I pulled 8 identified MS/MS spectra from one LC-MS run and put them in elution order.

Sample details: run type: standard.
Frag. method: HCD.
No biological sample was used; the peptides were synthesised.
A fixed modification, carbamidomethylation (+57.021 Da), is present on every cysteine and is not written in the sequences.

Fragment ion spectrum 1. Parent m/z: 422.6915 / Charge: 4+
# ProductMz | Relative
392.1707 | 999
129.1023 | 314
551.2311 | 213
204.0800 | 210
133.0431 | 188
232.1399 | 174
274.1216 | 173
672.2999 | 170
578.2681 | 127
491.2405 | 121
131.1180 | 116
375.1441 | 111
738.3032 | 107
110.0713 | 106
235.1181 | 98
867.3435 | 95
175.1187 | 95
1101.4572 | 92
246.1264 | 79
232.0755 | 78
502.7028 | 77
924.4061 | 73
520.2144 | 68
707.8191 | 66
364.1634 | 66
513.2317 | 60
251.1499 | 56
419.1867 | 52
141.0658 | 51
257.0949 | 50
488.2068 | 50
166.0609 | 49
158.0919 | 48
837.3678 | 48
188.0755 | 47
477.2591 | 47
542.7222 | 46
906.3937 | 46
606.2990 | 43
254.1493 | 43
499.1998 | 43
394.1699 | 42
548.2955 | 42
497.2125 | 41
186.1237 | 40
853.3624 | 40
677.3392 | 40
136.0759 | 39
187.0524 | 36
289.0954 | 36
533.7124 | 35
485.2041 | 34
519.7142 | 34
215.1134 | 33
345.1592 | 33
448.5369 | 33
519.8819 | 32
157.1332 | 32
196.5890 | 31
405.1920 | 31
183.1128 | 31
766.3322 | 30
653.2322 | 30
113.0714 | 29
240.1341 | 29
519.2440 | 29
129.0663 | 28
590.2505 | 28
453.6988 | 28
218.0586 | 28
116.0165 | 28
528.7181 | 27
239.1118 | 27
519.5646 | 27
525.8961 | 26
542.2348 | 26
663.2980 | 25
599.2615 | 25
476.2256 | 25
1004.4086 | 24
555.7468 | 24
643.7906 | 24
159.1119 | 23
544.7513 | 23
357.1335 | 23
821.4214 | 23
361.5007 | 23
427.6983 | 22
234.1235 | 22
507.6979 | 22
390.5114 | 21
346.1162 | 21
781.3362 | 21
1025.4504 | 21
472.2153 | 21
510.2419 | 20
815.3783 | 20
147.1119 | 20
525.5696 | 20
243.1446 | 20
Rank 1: ICAGGKPHECSVCGR, probability 0.99
Modifications: only the fixed ones | Mass error: -1.2 ppm | Share of listed intensity explained: 63% | Residues the ladder does not order: I1-C2, G5-K6
Peak labels:
392.17	y3
551.23	y9²⁺
204.08	internal-CA-CO
133.04	Imm-C(cam)
232.14	y2
274.12	b2
672.30	y12²⁺
578.27	y5
491.24	y4
375.14	y3-NH3
738.30	y6
110.07	Imm-H
235.12	internal-PH
867.34	y7
175.12	y1
1101.46	y9
246.13	y4²⁺
232.08	internal-CA
502.70	y8²⁺
707.82	y13²⁺
364.16	internal-PHE
158.09	y1-NH3
188.08	y3-NH3²⁺
542.72	y9-NH3²⁺
186.12	internal-GK
289.10	internal-CAG
215.11	y2-NH3
345.16	b3
448.54	y12³⁺
196.59	y3²⁺
129.07	internal-AG
590.25	b11-H2O²⁺
218.06	internal-CG
663.30	y12-H2O²⁺
599.26	b11²⁺
1004.41	y8
555.75	b10²⁺
643.79	y11²⁺
346.12	internal-CAGG
472.22	y13³⁺
243.14	internal-GGK

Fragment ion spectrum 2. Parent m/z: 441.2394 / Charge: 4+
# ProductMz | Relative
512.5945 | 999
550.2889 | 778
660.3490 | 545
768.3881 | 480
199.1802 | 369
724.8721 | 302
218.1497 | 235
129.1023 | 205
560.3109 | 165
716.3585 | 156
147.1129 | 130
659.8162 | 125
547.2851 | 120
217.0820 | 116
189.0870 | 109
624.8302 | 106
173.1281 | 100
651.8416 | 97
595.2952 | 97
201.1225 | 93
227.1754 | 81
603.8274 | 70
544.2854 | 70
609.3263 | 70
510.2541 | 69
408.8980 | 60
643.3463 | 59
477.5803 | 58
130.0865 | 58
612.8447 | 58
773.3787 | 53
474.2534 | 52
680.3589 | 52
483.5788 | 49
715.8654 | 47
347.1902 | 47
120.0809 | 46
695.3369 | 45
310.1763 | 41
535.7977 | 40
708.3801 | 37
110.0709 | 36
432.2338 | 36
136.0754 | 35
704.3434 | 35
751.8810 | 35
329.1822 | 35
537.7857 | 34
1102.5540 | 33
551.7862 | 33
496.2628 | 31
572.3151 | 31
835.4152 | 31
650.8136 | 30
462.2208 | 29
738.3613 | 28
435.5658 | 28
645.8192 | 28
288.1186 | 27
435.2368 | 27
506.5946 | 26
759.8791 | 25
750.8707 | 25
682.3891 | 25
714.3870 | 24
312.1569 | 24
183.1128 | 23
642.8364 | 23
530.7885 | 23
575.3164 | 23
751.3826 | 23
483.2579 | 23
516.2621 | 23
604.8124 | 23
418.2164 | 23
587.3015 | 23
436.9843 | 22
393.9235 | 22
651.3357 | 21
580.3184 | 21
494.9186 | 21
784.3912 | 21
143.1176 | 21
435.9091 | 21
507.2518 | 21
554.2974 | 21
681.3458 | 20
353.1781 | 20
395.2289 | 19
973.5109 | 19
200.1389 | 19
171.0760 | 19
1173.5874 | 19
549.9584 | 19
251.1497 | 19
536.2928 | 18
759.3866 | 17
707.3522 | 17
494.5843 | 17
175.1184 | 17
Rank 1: LLSEAEKRPYIDEAK, probability 0.99
Modifications: none | Mass error: -1.3 ppm | Share of listed intensity explained: 70% | Residues the ladder does not order: Y10-I11
Peak labels:
512.59	y13³⁺
550.29	y14³⁺
660.35	y11²⁺
768.39	y13²⁺
199.18	a2
724.87	y12²⁺
218.15	y2
129.10	y1-H2O
560.31	y9²⁺
716.36	y12-NH3²⁺
147.11	y1
217.08	internal-SE
189.09	internal-SE-CO
624.83	y10²⁺
651.84	y11-NH3²⁺
201.12	y2-NH3
227.18	b2
130.09	y1-NH3
483.58	y12³⁺
715.87	y12-H2O²⁺
347.19	y3
708.38	b12²⁺
136.08	Imm-Y
329.18	y3-H2O
496.26	y8²⁺
835.42	y7
462.22	y4
738.36	y6
288.12	internal-SEA
759.88	y13-NH3²⁺
418.22	y7²⁺
436.98	precursor-NH3⁴⁺
973.51	y8-H2O
200.14	y2-H2O
759.39	y13-H2O²⁺

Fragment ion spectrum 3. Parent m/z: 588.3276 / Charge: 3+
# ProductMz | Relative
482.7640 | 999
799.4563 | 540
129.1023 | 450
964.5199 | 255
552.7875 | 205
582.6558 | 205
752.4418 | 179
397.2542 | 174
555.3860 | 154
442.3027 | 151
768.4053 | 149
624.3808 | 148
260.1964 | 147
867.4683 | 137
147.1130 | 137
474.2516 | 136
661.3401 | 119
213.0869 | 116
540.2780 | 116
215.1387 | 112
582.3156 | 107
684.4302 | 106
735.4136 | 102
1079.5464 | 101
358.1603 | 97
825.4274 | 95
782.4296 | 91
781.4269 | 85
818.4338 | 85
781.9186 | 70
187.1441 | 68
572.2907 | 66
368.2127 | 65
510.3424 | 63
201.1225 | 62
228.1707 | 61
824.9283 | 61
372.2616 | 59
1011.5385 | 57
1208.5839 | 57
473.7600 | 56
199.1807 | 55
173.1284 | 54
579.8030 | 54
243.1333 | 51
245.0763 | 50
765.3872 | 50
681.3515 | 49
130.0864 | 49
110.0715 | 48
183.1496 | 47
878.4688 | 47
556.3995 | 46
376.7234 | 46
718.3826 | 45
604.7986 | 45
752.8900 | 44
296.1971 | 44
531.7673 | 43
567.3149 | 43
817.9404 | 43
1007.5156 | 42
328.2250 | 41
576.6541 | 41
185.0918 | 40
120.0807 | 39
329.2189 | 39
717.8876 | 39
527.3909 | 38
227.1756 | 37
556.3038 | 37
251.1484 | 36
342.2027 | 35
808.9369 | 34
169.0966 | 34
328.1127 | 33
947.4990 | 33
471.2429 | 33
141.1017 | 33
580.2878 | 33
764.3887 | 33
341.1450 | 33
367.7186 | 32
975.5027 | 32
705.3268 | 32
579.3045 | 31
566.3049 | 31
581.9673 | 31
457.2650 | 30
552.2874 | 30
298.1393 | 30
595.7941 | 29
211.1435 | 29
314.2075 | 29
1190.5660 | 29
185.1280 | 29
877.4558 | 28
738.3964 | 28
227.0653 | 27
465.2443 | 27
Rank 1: KVTILEDPDQNIHLK, probability 0.99
Modifications: none | Mass error: -0.9 ppm | Share of listed intensity explained: 78% | Residues the ladder does not order: none
Peak labels:
482.76	y8²⁺
799.46	b7
129.10	y1-H2O
964.52	y8
582.66	precursor-NH3³⁺
752.44	y6
397.25	y3
555.39	b5
442.30	b4
768.41	y13²⁺
624.38	y5
260.20	y2
867.47	y7
147.11	y1
474.25	y8-NH3²⁺
661.34	y11²⁺
213.09	internal-DP
540.28	y9²⁺
215.14	internal-TI
684.43	b6
735.41	y6-NH3
1079.55	y9
358.16	internal-LED
782.43	b7-NH3
187.14	internal-TI-CO
368.21	y6-NH3²⁺
510.34	y4
201.12	internal-VT
228.17	b2
1011.54	b9
1208.58	y10
473.76	y8-H2O²⁺
199.18	internal-IL-CO
173.13	internal-VT-CO
243.13	internal-LE
245.08	internal-ED
130.09	y1-NH3
110.07	Imm-H
376.72	y6²⁺
718.38	y12²⁺ M+1
604.80	y10²⁺
296.20	internal-VTI-H2O
531.77	y9-NH3²⁺
817.94	y14²⁺
328.23	internal-TIL
185.09	internal-DP-CO
329.22	b3
717.89	y12²⁺
527.39	a5
227.18	internal-IL
251.15	internal-IH
808.94	b14²⁺
328.11	internal-DPD
947.50	y8-NH3
471.24	internal-ILED
341.15	internal-PDQ
705.33	internal-PDQNIH
457.27	internal-TILE
595.79	y10-H2O²⁺
211.14	b2-NH3
314.21	internal-VTI
227.07	internal-ED-H2O

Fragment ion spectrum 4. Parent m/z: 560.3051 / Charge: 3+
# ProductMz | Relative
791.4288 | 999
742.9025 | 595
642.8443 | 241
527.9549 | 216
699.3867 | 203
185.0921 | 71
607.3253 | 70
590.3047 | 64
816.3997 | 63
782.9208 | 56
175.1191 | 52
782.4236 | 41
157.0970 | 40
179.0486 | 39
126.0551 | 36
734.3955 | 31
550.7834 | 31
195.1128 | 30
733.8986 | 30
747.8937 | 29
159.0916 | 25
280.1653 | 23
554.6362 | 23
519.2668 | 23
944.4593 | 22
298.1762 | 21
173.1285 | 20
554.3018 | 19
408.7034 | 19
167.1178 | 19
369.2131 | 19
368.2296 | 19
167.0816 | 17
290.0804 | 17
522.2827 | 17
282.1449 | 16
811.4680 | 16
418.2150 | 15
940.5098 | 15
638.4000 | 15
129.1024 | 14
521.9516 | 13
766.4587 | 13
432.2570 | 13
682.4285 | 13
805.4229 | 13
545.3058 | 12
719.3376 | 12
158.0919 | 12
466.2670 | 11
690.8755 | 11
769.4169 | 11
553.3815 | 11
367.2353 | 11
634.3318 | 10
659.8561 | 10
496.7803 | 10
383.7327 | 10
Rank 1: PPSIALRQPEATGWR, probability 0.99
Modifications: none | Mass error: -1.0 ppm | Share of listed intensity explained: 91% | Residues the ladder does not order: P9-E10
Peak labels:
791.43	y14²⁺
742.90	y13²⁺
642.84	y11²⁺
527.95	y14³⁺
699.39	y12²⁺
185.09	internal-PS
607.33	y10²⁺
590.30	y5
816.40	y7
782.92	y14-NH3²⁺
175.12	y1
782.42	y14-H2O²⁺
157.10	internal-PS-CO
734.40	y13-NH3²⁺
550.78	y9²⁺
195.11	b2
733.90	y13-H2O²⁺
159.09	Imm-W
280.17	internal-PSI-H2O
554.64	precursor-H2O³⁺ M+1
519.27	y4
944.46	y8
298.18	internal-PSI
554.30	precursor-H2O³⁺
408.70	y7²⁺
167.12	a2
369.21	internal-PSIA
368.23	b7²⁺
167.08	internal-PS-H2O
282.14	b3
418.22	y3
638.40	internal-PSIALR
432.26	b8²⁺
545.31	b10²⁺
158.09	y1-NH3
466.27	b5
690.88	y12-NH3²⁺
634.33	y11-NH3²⁺
659.86	b13²⁺

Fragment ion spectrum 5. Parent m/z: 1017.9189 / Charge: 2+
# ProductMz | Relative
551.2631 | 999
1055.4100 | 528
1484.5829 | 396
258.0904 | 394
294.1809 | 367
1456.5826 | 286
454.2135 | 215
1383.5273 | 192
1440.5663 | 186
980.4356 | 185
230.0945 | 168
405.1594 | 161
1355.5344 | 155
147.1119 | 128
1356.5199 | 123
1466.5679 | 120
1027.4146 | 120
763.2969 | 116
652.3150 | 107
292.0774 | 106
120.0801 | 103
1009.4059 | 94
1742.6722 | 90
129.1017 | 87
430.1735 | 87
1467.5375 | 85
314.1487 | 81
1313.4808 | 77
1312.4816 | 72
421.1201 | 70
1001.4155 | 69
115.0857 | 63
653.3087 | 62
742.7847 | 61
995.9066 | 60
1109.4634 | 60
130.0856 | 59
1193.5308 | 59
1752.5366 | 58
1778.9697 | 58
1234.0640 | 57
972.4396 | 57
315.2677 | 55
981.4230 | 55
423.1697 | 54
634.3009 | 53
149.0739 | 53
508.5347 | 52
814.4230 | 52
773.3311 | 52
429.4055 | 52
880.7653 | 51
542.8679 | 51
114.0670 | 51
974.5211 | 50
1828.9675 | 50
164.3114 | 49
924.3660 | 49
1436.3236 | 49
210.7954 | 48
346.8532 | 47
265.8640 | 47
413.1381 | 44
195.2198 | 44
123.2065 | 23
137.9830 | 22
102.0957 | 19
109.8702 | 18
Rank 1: MCEWRYEPCATPCFK, probability 0.99
Modifications: only the fixed ones | Mass error: -1.2 ppm | Share of listed intensity explained: 72% | Residues the ladder does not order: M1-C2, W4-R5, P8-C9
Peak labels:
551.26	y4
1055.41	b7
1484.58	b11
258.09	internal-PC
294.18	y2
1456.58	a11
454.21	y3
1383.53	b10
980.44	y8
230.09	internal-PC-CO
405.16	internal-PCF
1355.53	a10
147.11	y1
1466.57	b11-H2O
1027.41	a7
763.30	b5
652.32	y5
292.08	b2
120.08	Imm-F
1009.41	precursor-NH3²⁺
129.10	y1-H2O
430.17	internal-PCAT
1467.54	b11-NH3
1313.48	b9 M+1
1312.48	b9
421.12	b3
742.78	b11²⁺
1109.46	y9
130.09	y1-NH3
634.30	y5-H2O

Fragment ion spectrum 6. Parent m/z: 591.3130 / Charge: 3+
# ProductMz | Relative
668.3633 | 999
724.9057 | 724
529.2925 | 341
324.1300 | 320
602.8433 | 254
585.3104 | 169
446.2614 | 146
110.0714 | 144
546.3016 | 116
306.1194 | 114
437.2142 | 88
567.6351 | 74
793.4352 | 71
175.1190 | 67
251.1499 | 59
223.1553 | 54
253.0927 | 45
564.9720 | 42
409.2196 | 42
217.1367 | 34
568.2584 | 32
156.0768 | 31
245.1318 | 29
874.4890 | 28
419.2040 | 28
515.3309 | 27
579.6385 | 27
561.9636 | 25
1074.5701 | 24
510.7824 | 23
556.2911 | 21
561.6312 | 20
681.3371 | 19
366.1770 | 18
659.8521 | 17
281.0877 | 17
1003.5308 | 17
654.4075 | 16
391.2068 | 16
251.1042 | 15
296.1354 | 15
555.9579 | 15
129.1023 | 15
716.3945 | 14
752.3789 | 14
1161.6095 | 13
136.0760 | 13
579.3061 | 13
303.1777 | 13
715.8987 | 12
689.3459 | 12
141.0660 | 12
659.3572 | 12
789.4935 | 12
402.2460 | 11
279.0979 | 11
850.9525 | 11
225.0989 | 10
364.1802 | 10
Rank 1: ADHLMLAEGYRLVQR, probability 0.99
Modifications: none | Mass error: -1.6 ppm | Share of listed intensity explained: 93% | Residues the ladder does not order: G9-R11
Peak labels:
668.36	y11²⁺
724.91	y12²⁺
529.29	y13³⁺
324.13	b3
602.84	y10²⁺
585.31	precursor-H2O³⁺
446.26	y7²⁺
110.07	Imm-H
546.30	y9²⁺
306.12	b3-H2O
437.21	b4
567.64	y14³⁺
793.44	y13²⁺
175.12	y1
251.15	internal-HL
223.16	internal-HL-CO
253.09	internal-DH
409.22	a4
217.14	internal-LM-CO
568.26	b5
245.13	internal-LM
874.49	y7-NH3
419.20	b4-H2O
515.33	y4
1074.57	y9-NH3
510.78	y8²⁺
681.34	b6
366.18	internal-DHL
659.85	y11-NH3²⁺
1003.53	y8-NH3
654.41	y5-NH3
296.14	a3
716.39	y12-NH3²⁺
752.38	b7
136.08	Imm-Y
303.18	y2
715.90	y12-H2O²⁺
659.36	y11-H2O²⁺
402.25	y3
850.95	y14²⁺
225.10	internal-DH-CO

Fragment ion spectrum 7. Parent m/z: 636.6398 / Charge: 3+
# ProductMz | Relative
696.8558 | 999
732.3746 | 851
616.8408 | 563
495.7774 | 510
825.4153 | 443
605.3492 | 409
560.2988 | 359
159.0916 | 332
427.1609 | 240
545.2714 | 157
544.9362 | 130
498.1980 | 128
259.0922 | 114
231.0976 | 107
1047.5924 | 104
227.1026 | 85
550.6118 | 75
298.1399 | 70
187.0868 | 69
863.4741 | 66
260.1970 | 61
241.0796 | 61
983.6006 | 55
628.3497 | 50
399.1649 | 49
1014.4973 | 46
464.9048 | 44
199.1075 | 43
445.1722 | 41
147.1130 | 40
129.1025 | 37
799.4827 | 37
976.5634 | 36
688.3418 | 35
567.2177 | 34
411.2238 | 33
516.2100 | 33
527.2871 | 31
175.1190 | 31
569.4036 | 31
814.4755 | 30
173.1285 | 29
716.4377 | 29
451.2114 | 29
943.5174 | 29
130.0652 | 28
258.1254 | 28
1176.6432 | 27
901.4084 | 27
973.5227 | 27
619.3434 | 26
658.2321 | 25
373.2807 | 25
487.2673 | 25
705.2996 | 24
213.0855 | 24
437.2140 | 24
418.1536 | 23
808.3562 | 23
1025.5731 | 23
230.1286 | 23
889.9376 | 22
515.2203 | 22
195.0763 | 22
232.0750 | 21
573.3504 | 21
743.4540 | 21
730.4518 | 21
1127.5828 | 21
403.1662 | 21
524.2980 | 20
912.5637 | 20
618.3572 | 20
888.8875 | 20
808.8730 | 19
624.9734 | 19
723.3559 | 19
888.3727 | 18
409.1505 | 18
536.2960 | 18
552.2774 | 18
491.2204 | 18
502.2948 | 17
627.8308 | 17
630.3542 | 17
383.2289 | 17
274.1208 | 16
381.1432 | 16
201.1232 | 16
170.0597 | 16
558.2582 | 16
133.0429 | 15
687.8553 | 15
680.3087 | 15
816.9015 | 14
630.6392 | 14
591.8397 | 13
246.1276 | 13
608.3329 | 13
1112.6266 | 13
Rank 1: EEWACLEPSQRALYR, probability 0.99
Modifications: only the fixed ones | Mass error: -1.1 ppm | Share of listed intensity explained: 68% | Residues the ladder does not order: P8-Y14
Peak labels:
696.86	y11²⁺
732.37	y12²⁺
616.84	y10²⁺
495.78	y8²⁺
825.42	y13²⁺
560.30	y9²⁺
159.09	Imm-W
427.16	b3-H2O
498.20	b4-H2O
259.09	b2
231.10	a2
227.10	internal-EP
550.61	y13³⁺
241.08	b2-H2O
199.11	internal-EP-CO
445.17	b3
688.34	y11-NH3²⁺
516.21	b4
175.12	y1
258.13	internal-WA
973.52	y8-NH3
658.23	b5-H2O
487.27	y8-NH3²⁺
418.15	internal-WAC
230.13	internal-WA-CO
889.94	y14²⁺
232.08	internal-AC
403.17	internal-CLE
274.12	internal-CL
133.04	Imm-C(cam)
687.86	y11-H2O²⁺
816.90	y13-NH3²⁺
630.64	precursor-H2O³⁺
246.13	internal-CL-CO
608.33	y10-NH3²⁺

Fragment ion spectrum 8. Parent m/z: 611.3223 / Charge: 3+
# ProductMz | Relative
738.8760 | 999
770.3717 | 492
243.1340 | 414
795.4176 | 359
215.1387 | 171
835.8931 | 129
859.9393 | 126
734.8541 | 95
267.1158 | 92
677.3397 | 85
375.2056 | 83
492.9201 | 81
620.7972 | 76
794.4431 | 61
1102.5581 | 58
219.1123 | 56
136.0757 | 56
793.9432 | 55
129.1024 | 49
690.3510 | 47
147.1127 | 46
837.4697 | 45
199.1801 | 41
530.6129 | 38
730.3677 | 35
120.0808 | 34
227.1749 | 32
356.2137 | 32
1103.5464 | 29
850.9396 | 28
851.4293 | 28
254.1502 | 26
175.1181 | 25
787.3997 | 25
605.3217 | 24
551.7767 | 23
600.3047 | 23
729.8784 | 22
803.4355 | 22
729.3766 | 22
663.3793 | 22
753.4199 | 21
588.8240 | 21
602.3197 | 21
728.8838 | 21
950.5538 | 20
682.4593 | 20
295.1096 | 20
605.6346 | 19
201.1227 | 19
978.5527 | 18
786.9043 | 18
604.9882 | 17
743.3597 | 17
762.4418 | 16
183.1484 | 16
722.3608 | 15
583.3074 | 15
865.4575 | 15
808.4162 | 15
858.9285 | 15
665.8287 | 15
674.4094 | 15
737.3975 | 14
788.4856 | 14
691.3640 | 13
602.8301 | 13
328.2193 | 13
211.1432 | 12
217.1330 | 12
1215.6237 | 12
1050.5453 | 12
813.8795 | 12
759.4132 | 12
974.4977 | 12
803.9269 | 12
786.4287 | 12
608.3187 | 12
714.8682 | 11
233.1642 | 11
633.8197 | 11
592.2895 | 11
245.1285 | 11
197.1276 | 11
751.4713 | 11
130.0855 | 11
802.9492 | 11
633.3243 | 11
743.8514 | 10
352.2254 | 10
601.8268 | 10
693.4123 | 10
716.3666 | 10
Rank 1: IEIPNINTRMFQPMK, probability 0.99
Modifications: none | Mass error: -1.8 ppm | Share of listed intensity explained: 57% | Residues the ladder does not order: I6-N7, T8-Q12, P13-M14
Peak labels:
738.88	y12²⁺
243.13	b2
795.42	y13²⁺
215.14	a2
859.94	y14²⁺
375.21	y3
492.92	y12³⁺
794.44	b7
129.10	y1-H2O
690.35	y11²⁺
147.11	y1
530.61	y13³⁺
730.37	y12-NH3²⁺
120.08	Imm-F
356.21	b3
850.94	y14-H2O²⁺
851.43	y14-NH3²⁺
787.40	y13-NH3²⁺ M+1
605.32	precursor-H2O³⁺
729.88	b12²⁺ M+1
729.38	b12²⁺
786.90	y13-NH3²⁺
183.15	internal-IP-CO
583.31	b10-NH3²⁺
328.22	a3
211.14	internal-IP
130.09	y1-NH3
633.32	y10²⁺